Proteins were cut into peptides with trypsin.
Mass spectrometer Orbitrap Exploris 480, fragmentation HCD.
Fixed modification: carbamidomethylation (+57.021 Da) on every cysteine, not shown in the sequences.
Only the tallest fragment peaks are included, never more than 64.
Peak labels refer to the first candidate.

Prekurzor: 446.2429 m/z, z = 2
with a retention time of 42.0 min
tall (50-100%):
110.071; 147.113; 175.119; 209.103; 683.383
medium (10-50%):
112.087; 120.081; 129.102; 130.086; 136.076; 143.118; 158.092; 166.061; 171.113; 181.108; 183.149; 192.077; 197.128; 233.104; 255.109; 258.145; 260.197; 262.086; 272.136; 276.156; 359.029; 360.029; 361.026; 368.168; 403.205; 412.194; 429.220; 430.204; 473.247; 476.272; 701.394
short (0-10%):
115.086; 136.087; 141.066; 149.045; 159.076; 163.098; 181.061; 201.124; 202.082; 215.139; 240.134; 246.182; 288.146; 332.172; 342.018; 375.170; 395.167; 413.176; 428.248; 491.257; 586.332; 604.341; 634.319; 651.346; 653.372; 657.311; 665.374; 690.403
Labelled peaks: 129.102: y1-H2O, 130.086: y1-NH3, 147.113: y1, 202.082: b2, 260.197: y2, 476.272: y4, 690.403: y6
Peptide call: SNTISELK
Probability: 90%
Modifications: none
Molecular formula: C37H66N10O15
Calculated monoisotopic mass: 890.4709 Da
Mass error: +0.4 ppm
Share of listed intensity explained: 14%
Backbone bonds with an ion: 4 of 7
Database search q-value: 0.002